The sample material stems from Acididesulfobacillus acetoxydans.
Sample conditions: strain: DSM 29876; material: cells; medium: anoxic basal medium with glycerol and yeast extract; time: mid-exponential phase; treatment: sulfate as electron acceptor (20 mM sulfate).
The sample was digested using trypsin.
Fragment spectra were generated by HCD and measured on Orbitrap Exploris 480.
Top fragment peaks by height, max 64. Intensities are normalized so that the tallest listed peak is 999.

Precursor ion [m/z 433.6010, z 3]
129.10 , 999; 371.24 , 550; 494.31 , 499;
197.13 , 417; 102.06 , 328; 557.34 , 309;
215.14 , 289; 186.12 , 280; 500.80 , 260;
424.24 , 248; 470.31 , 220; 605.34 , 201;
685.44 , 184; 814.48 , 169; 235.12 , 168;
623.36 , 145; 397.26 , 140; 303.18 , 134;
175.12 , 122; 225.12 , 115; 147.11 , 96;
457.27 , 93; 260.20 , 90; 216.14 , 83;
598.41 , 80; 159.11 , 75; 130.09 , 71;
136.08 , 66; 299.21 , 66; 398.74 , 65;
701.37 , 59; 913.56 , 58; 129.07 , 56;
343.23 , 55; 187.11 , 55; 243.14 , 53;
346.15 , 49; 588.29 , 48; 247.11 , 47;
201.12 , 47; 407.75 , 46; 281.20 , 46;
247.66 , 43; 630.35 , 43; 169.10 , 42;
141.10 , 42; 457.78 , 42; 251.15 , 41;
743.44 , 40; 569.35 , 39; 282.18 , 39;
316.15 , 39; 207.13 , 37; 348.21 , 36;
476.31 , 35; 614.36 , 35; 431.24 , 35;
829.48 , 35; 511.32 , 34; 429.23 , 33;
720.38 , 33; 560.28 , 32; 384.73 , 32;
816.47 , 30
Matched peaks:
175.12 → y1
371.24 → y3
470.31 → y4
598.41 → y5
685.44 → y6
343.23 → y6²⁺
814.48 → y7
407.75 → y7²⁺
913.56 → y8
457.27 → y8²⁺
500.80 → y9²⁺
557.34 → y10²⁺
186.12 → b2
299.21 → b3
614.36 → b6
829.48 → b8
398.74 → y7-H2O²⁺
169.10 → b2-NH3
281.20 → b3-H2O
282.18 → b3-NH3
141.10 → b3-H2O²⁺
316.15 → SVE internal
429.23 → ISVE internal
102.06 → imm. E
Top candidate: GKISVESKVPVR - 99%
Formula: C57H103N17O17
Precursor error: +7.2 ppm
Explained intensity: 40%
Source protein: Malate dehydrogenase (Oxaloacetate-decarboxylating) (DEACI_2825, A0A8S0XCG2)
Position in protein: 16-27
Protein's organism: Acididesulfobacillus acetoxydans
Precursor neutral mass: 1297.781 Da